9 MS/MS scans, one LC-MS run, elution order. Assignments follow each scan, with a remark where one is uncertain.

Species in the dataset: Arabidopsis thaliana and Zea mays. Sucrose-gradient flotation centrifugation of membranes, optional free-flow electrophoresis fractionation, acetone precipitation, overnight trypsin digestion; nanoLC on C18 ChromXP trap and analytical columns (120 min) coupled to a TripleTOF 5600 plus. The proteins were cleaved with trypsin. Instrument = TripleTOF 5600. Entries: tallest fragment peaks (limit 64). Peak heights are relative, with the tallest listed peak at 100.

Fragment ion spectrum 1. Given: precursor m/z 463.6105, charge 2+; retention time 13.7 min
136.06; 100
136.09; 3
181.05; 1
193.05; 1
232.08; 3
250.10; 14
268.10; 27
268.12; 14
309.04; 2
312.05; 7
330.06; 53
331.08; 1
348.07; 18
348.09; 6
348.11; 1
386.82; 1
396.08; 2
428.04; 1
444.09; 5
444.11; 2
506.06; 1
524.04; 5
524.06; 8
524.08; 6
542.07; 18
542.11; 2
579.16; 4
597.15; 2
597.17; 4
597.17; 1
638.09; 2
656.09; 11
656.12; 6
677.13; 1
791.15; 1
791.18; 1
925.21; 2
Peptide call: no peptide assigned

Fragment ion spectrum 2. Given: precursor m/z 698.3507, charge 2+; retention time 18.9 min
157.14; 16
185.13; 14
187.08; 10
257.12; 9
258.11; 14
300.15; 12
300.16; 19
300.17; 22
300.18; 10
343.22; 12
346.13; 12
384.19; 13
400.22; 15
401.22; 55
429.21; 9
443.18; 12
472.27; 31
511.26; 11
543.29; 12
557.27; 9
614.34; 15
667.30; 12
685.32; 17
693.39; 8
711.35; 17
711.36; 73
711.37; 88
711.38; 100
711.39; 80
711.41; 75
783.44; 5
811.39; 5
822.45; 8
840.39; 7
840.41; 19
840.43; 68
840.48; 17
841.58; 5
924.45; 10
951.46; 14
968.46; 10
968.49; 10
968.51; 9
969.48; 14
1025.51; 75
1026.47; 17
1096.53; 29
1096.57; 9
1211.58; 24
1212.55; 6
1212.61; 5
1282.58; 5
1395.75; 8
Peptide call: LADAGQEPAAAPER
Probability: 0.99
Marked peaks: 185.13 is b2, 257.12 is internal AGQ, 258.11 is internal QE, 300.15 is b3, 384.19 is y3-NH3, 401.22 is y3, 472.27 is y4, 543.29 is y5, 614.34 is y6, 667.30 is b7-H2O, 685.32 is b7, 693.39 is y7-H2O, 711.38 is y7, 840.43 is y8, 924.45 is b10, 951.46 is y9-NH3, 968.49 is y9, 1025.51 is y10, 1096.53 is y11, 1211.58 is y12, 1282.58 is y13

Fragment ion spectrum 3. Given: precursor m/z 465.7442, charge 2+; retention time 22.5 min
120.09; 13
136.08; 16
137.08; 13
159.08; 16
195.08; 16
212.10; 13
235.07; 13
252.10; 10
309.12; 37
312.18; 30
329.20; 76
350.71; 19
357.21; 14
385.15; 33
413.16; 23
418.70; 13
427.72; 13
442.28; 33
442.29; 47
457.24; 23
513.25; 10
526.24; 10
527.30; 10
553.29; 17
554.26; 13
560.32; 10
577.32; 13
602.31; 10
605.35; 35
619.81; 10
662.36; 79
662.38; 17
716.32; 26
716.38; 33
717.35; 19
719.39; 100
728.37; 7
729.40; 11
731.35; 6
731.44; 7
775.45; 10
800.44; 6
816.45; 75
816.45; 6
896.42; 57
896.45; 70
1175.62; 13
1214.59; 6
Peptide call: NPGGYLPGR
Probability: 0.95
Marked peaks: 195.08 is b2-NH3, 212.10 is b2, 252.10 is b3-NH3, 309.12 is b4-NH3, 329.20 is y3, 442.28 is y4, 457.24 is parent-NH3++, 602.31 is b6, 605.35 is y5, 662.36 is y6, 719.39 is y7, 816.45 is y8

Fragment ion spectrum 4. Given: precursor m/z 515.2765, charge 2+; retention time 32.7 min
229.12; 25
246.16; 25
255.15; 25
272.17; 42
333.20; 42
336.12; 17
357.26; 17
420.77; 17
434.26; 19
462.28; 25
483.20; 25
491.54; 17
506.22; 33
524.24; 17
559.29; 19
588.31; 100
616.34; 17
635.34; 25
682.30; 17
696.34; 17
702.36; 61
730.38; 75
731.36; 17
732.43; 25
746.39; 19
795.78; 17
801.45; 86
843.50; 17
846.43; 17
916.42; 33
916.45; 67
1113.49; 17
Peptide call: LDVNPGTWK
Probability: 0.90
Marked peaks: 229.12 is b2, 333.20 is y2, 588.31 is y5, 702.36 is y6, 801.45 is y7, 916.45 is y8

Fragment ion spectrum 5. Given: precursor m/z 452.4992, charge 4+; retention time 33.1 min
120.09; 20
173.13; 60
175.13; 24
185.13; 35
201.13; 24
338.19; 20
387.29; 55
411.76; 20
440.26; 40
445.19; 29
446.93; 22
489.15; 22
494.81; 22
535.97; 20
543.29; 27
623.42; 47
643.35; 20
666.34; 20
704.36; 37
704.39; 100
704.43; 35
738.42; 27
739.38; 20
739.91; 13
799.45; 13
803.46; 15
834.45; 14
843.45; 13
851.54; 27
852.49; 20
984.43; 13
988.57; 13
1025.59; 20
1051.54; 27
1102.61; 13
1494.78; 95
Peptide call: IAQSSAFNHLDHVVIR
Probability: 0.85
Marked peaks: 185.13 is b2, 387.29 is y3, 494.81 is y8++, 543.29 is y9-NH3++, 623.42 is y5, 704.39 is y12++, 738.42 is y6, 739.38 is y13-NH3++, 834.45 is y7-NH3, 851.54 is y7, 988.57 is y8, 1051.54 is b10-H2O, 1102.61 is y9, 1494.78 is y13

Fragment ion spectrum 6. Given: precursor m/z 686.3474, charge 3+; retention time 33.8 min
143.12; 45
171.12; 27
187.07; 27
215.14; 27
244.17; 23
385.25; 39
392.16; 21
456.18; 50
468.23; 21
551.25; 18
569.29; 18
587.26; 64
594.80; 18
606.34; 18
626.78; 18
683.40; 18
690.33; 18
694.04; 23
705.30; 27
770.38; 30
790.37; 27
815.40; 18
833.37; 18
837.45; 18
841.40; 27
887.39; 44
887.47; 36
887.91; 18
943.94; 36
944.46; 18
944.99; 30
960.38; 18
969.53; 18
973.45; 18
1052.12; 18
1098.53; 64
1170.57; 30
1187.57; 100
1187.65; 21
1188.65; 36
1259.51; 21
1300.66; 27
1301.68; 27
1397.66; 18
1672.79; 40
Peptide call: AVITDAGEIPKEKWGDQEA
Probability: 0.85
Marked peaks: 143.12 is a2, 171.12 is b2, 385.25 is b4, 705.30 is y6, 770.38 is y14-H2O++, 815.40 is y7-H2O, 833.37 is y7, 887.39 is y16++, 943.94 is y17++, 1170.57 is y10-NH3, 1187.57 is y10, 1300.66 is y11, 1301.68 is y11 iso1, 1672.79 is y15

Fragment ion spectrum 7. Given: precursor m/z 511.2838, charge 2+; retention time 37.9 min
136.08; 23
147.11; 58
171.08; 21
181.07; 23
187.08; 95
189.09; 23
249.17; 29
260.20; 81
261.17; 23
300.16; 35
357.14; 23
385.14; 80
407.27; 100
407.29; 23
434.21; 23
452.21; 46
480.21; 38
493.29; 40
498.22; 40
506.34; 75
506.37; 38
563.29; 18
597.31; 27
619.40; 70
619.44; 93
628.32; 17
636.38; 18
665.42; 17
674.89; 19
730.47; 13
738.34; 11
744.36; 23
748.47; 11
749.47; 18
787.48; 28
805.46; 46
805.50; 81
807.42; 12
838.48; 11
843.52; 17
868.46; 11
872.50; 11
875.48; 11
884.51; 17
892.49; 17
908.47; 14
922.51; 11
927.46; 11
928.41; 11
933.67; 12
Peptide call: ESGELVFLK
Probability: 0.99
Marked peaks: 147.11 is y1, 189.09 is a2, 260.20 is y2, 261.17 is internal FL, 300.16 is internal GEL, 385.14 is b4-H2O, 407.27 is y3, 498.22 is b5-H2O, 506.34 is y4, 597.31 is b6-H2O, 619.40 is y5, 730.47 is y6-H2O, 744.36 is b7-H2O, 748.47 is y6, 787.48 is y7-H2O, 805.46 is y7, 875.48 is b8, 892.49 is y8

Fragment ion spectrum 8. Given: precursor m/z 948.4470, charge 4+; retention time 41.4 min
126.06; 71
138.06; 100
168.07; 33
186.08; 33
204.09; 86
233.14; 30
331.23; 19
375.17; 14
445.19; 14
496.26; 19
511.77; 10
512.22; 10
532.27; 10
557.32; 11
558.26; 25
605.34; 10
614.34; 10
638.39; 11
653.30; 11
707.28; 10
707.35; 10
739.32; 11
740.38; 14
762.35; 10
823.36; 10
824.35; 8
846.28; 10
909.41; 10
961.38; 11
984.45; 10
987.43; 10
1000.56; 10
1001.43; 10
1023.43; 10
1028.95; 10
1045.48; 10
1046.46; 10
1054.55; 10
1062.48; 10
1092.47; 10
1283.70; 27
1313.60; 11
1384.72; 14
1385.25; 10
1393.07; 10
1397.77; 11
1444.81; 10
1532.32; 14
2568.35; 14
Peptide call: unassigned

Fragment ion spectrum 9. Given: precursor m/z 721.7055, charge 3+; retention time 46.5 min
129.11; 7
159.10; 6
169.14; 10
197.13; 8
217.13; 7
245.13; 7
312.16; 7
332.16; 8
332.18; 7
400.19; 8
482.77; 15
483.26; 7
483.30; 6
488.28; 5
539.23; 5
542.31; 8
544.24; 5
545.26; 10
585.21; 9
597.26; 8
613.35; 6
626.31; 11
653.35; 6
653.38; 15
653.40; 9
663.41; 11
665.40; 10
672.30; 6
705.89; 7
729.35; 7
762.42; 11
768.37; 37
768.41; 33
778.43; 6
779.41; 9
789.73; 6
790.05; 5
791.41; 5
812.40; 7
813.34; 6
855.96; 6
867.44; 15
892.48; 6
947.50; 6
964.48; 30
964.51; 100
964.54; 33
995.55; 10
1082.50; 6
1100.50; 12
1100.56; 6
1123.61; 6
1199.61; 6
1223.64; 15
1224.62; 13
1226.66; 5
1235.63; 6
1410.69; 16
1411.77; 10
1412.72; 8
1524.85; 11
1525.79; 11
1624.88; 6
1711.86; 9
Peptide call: AGGVDSGALTVDGVPVDTYLTR
Probability: 0.90
Marked peaks: 312.16 is internal PVD, 400.19 is b5, 482.77 is y8++, 544.24 is b7, 597.26 is b8-H2O, 653.35 is y5, 768.37 is y6, 867.44 is y7, 947.50 is y8-NH3, 964.51 is y8, 1082.50 is b13-H2O, 1100.50 is b13, 1199.61 is b14, 1235.63 is y11